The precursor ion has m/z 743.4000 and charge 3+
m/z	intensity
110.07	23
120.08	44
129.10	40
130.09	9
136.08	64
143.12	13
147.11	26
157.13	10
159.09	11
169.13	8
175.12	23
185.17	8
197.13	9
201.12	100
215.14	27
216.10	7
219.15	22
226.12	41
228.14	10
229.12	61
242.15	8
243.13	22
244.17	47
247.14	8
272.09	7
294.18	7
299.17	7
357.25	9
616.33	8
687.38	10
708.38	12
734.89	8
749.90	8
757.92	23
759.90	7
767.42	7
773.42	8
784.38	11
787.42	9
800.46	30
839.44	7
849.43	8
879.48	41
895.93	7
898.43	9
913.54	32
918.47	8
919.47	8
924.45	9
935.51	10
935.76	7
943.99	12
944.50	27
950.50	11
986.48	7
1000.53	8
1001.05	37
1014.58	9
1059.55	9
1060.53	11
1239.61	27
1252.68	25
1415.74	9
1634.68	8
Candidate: DILEGSVVYTHTSGEIGLLPK, probability 99%
Modified residues: none
Molecular formula: C100H162N24O33
Error: +2.0 ppm
Explained intensity: 52%
Bond coverage: 11 of 20
Protein: FRAS1-related extracellular matrix protein 2 (FREM2, Q5SZK8)
Protein positions: 1008-1028
Measured neutral mass: 2227.178 Da
Order taken from the database: D1-I2, G5-V7, T10-H11, S13-L18
Fragment matches: a2 = 201.12 | Imm-Y = 136.08 | b2 = 229.12 | y2 = 244.17 | y17 2+ = 879.48 | y1-H2O = 129.10 | y9 = 913.54 | internal LE-CO = 215.14 | y1 = 147.11 | y12 = 1252.68 | Imm-H = 110.07 | y14 2+ = 757.92 | internal LE = 243.13 | y13 2+ = 708.38 | y18 2+ = 943.99 | b10-H2O = 1059.55 | y3 = 357.25 | y10 = 1014.58 | y1-NH3 = 130.09 | y13 = 1415.74 | y19 2+ = 1000.53

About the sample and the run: The sample under study is from Homo sapiens. Protein cleavage by trypsin. Fragmentation was done with HCD.